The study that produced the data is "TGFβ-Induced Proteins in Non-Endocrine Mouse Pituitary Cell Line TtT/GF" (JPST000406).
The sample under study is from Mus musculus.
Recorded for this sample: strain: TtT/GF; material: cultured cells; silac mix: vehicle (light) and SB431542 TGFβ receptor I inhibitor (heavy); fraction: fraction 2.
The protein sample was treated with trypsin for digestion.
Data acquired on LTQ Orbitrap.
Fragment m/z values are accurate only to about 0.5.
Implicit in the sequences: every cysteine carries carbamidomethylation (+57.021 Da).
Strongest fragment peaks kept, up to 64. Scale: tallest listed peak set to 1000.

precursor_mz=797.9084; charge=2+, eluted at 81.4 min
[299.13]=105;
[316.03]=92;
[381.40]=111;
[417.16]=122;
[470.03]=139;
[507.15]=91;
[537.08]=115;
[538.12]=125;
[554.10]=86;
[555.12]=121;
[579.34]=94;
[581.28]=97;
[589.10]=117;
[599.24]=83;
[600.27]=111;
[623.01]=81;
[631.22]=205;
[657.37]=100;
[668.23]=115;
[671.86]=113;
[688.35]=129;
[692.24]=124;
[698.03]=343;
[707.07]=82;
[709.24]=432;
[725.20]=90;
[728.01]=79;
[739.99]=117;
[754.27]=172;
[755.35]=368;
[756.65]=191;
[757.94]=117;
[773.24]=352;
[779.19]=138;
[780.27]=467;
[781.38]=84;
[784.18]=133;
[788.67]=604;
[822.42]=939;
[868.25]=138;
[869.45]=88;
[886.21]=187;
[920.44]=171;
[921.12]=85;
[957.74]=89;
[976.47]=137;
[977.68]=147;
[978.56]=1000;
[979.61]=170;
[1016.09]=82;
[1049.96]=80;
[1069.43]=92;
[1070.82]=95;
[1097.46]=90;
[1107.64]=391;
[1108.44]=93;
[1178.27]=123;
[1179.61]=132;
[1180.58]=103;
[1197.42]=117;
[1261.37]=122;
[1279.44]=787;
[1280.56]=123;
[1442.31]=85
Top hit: WETAEGVLQEALDK(+6)
Confidence: 99%
Other candidates: -
Chemical formula: C64[13C]6H109N17O25
Monoisotopic mass: 1593.7982 Da
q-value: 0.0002
Species: Mus musculus
Peak annotations:
mz,ion
381.40,y3
581.28,y5
709.24,y6
822.42,y7
978.56,y9
1107.64,y10
1279.44,y12
316.03,b2
417.16,b3
773.24,b7
886.21,b8
692.24,y6-NH3
470.03,b4-H2O
599.24,b5-H2O
755.35,b7-H2O
868.25,b8-H2O
1197.42,b11-NH3
589.10,a5
788.67,parent-H2O^2
869.45,b8-H2O 13C
979.61,y9 13C
1108.44,y10 13C
1280.56,y12 13C